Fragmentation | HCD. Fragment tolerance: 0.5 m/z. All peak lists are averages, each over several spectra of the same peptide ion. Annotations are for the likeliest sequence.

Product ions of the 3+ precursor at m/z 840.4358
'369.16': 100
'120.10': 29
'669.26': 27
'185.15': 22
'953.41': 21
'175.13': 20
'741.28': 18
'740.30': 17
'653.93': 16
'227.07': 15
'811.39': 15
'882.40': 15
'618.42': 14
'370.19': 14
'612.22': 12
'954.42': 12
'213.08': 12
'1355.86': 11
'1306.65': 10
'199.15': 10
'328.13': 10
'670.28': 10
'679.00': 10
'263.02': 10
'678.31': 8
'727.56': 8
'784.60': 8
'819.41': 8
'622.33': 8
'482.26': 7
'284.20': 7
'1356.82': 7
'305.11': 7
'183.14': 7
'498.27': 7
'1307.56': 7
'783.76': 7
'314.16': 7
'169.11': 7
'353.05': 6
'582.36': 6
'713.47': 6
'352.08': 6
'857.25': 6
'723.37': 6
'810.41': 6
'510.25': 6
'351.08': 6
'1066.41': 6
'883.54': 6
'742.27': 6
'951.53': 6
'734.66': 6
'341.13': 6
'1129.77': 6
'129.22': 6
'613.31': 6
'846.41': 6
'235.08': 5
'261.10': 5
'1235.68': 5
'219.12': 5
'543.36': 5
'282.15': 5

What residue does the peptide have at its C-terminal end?
Residue: arginine (R).

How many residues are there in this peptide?
The peptide has 26 residues.

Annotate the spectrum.
m/z 175.13: y1 +R
m/z 369.16: y3 +PP
m/z 612.22: y6 +GAD
m/z 669.26: y7 +G
m/z 740.30: y8 +A
m/z 811.39: y9 +A
m/z 882.40: y10 +A
m/z 953.41: y11 +A
m/z 1066.41: y12 +L
m/z 678.31: y15++ +AAF
m/z 213.08: b2 +VL
m/z 328.13: b3 +D
m/z 622.33: b5 +FF
m/z 1235.68: b12
m/z 618.42: b12++
m/z 1306.65: b13 +A
m/z 653.93: b13++
m/z 727.56: b14++ +F
m/z 819.41: b16++ +LA
m/z 351.08: y3-H2O
m/z 352.08: y3-NH3
m/z 185.15: a2 or y3++
m/z 120.10: Imm-F
m/z 370.19: y3 isotope
m/z 613.31: y6 isotope
m/z 670.28: y7 isotope
m/z 883.54: y10 isotope
m/z 1307.56: b13 isotope

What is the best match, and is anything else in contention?
VLDFFTSGSPLAAFLAAAAGGADPPR (near certain)

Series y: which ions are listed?
y1, y3, y6, y7, y8, y9, y10, y11, y12 and y15.

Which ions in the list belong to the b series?
b2, b3, b5, b12, b13, b14 and b16.